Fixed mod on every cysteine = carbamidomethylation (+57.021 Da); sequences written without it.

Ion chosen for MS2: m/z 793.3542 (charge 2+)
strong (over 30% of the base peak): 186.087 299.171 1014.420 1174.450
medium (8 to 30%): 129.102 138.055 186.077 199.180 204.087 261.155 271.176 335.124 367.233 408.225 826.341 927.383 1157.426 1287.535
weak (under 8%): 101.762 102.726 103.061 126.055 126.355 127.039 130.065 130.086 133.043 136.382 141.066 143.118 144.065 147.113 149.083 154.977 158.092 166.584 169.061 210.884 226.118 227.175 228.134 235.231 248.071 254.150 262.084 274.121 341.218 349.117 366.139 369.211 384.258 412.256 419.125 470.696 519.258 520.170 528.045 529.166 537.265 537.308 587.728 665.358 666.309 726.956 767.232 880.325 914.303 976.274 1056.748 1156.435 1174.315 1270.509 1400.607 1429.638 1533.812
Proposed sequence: ANLLCSTCEEFNK [99%]
Modified residues: only the fixed ones; Elemental formula: C65H104N18O24S2; Theoretical neutral mass: 1584.6912 Da; Intensity explained: 74%; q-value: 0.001; Precursor neutral mass: 1584.694 Da
Peak identities: 129.102 is y1-H2O | 130.086 is y1-NH3 | 133.043 is imm. C(cam) | 147.113 is y1 | 158.092 is a2 | 169.061 is b2-NH3 | 186.087 is b2 | 199.180 is internal LL-CO | 227.175 is internal LL | 228.134 is internal NL | 248.071 is internal CS | 261.155 is y2 | 262.084 is internal TC | 271.176 is a3 | 274.121 is internal LC | 299.171 is b3 | 341.218 is internal NLL | 349.117 is internal CST | 384.258 is a4 | 408.225 is y3 | 412.256 is b4 | 419.125 is internal CEE | 519.258 is y4-H2O | 520.170 is internal TCEE | 537.265 is y4 | 587.728 is y9²⁺ | 666.309 is y5 | 826.341 is y6 | 927.383 is y7 | 1014.420 is y8 | 1156.435 is y9-H2O | 1157.426 is y9-NH3 | 1174.450 is y9 | 1270.509 is y10-NH3 | 1287.535 is y10 | 1400.607 is y11

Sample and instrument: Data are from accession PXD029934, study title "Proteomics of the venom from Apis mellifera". organism=Apis mellifera. Proteo-transcriptomic and comparative genomic study of the origin of bee venom genes across hymenopteran genomes. This dataset holds a single shotgun proteomics run of crude honeybee venom used to validate transcriptome-predicted venom proteins. Recorded for this sample: material: crude venom. The proteins were cleaved with trypsin. MS/MS acquired on Q Exactive HF-X.